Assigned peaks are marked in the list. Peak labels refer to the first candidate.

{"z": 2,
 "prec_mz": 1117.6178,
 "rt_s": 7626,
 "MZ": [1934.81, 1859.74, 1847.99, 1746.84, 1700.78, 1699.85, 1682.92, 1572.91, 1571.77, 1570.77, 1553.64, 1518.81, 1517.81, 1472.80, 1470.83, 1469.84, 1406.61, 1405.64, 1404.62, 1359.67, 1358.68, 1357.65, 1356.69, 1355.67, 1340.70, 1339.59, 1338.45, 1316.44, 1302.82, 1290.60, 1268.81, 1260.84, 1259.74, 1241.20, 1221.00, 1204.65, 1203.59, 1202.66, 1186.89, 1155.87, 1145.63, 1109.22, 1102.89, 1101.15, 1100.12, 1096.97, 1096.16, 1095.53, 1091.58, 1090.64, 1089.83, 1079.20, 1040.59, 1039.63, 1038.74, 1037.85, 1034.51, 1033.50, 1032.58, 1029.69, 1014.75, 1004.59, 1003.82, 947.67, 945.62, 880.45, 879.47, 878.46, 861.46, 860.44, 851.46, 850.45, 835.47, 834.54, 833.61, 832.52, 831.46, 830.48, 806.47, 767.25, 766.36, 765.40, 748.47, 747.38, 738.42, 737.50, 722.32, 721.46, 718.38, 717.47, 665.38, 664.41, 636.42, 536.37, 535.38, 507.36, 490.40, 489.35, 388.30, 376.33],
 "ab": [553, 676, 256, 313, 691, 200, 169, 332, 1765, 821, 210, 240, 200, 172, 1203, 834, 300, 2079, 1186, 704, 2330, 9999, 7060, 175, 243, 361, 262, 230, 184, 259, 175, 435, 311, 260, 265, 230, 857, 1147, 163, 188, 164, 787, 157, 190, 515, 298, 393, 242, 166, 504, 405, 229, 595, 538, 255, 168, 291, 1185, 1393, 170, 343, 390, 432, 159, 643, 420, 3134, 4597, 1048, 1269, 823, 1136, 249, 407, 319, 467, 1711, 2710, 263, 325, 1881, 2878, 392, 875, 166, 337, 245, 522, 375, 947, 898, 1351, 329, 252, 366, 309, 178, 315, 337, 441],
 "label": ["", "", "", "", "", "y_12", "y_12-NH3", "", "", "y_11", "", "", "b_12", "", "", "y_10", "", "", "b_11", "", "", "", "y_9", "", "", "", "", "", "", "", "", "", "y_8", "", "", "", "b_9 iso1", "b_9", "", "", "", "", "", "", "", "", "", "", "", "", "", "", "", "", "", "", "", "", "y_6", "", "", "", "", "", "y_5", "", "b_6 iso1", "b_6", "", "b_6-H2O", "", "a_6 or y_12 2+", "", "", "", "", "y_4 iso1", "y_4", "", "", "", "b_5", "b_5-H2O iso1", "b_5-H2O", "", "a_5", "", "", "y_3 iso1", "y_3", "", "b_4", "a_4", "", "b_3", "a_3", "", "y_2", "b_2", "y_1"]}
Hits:
#1 (+229.16)-ASFETLPNISDLC(+125.05)LK(+229.16) | confident, 99%
PTMs: a TMT 6/10/11-plex tag on the N-terminus, N-ethylmaleimide on C13 and a TMT 6/10/11-plex tag on K15; Calculated mass: 2233.2070 Da; Matched intensity: 48%; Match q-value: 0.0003; Protein: Mitochondrial fission regulator 1-like (Mtfr1l, Q9CWE0); Taxon: Mus musculus

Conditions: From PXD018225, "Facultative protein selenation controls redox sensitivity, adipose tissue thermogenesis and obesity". The biological material was derived from Mus musculus. The protease here was trypsin. Instrument: LTQ Orbitrap Velos; fragmentation: CID. Fragments were measured at unit resolution, so match them within 0.5 m/z.